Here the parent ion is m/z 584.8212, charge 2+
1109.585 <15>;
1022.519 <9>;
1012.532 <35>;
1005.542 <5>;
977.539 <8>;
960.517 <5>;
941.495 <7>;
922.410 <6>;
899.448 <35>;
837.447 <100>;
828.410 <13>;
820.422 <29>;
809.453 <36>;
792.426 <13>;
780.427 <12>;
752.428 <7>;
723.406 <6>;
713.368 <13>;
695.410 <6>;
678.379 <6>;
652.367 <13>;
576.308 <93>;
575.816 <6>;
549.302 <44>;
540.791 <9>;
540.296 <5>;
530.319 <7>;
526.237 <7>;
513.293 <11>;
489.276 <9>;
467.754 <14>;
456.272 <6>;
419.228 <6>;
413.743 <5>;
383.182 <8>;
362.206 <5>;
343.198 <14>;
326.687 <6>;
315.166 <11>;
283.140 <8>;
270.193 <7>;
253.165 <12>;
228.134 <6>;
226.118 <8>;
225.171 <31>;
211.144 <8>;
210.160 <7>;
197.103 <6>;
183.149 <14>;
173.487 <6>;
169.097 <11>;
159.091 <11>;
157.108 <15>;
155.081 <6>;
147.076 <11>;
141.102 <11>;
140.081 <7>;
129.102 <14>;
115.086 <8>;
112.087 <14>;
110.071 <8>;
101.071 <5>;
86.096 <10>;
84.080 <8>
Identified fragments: 147.076 -> y2 +GA | 315.166 -> y4 +PA | 713.368 -> y9 | 899.448 -> y10 +W | 1012.532 -> y11 +L | 270.193 -> b2 +RL | 456.272 -> b3 +W | 513.293 -> b4 +G | 540.296 -> b11 2+ | 253.165 -> b2-NH3 | 652.367 -> b5-NH3 | 723.406 -> b6-NH3 | 362.206 -> b6-NH3 2+ | 780.427 -> b7-NH3 | 837.447 -> b8-NH3 | 419.228 -> b8-NH3 2+ | 467.754 -> b9-NH3 2+ | 1005.542 -> b10-NH3 | 575.816 -> precursor-H2O 2+ | 576.308 -> precursor-NH3 2+ | 141.102 -> PA-CO internal | 155.081 -> GP internal | 169.097 -> PA internal | 226.118 -> GPA internal | 283.140 -> AGGP internal | 86.096 -> imm. L/I | 112.087 -> imm. R-NH3 | 159.091 -> imm. W
Proposed peptides:
- RLWGRAGGPAGA - secure
Molecular formula: C51H81N19O13; Intensity explained: 54%; Bonds covered: 7 of 11; Source protein: Phospholipid phosphatase-related protein type 3 (PLPPR3, Q6T4P5); Species: Homo sapiens; Precursor neutral mass: 1167.628 Da

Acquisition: Sample species: Homo sapiens. The spectra come from peptides that were not subjected to protease digestion. MS instrument: Orbitrap Fusion | fragmentation: HCD.